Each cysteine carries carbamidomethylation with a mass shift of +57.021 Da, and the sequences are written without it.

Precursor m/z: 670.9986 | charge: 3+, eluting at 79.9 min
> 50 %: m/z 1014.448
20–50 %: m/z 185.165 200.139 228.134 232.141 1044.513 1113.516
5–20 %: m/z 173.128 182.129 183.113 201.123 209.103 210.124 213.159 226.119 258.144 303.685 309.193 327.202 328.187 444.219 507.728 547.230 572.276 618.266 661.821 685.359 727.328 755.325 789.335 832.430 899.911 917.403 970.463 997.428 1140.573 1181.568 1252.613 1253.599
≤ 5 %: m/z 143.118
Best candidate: LVDFFHAHPDFIQPDGR
Estimated confidence: 0.99
Formula: C94H131N25O25
Precursor error: -0.4 ppm
Intensity explained: 32%
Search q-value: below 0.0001
Protein: Methionine--tRNA ligase (metG, A0AAX1K2M5)
Position in protein: 182-198
Precursor neutral mass: 2009.974 Da
Order not fixed by the main ion series: L1-V2, F4-H6, P9-D10, P14-D15, G16-R17
Fragment assignments:
y2 232.141
y4 444.219
y5 572.276
y6 685.359
y7 832.430
y9 1044.513
y10 1181.568
y11 1252.613
y15++ 899.911
b2 213.159
b3 328.187
a2 185.165
internal DFFH 547.230

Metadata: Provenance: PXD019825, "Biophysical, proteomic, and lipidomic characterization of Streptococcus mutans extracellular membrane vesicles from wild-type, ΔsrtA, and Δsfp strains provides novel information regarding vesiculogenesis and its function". This sample is of Streptococcus mutans serotype C origin. Sample details: material: cytoplasmic membrane; medium: Terleckyj defined medium; genotype: wild type. Peptides were generated by digestion with trypsin. Instrument: Q Exactive HF.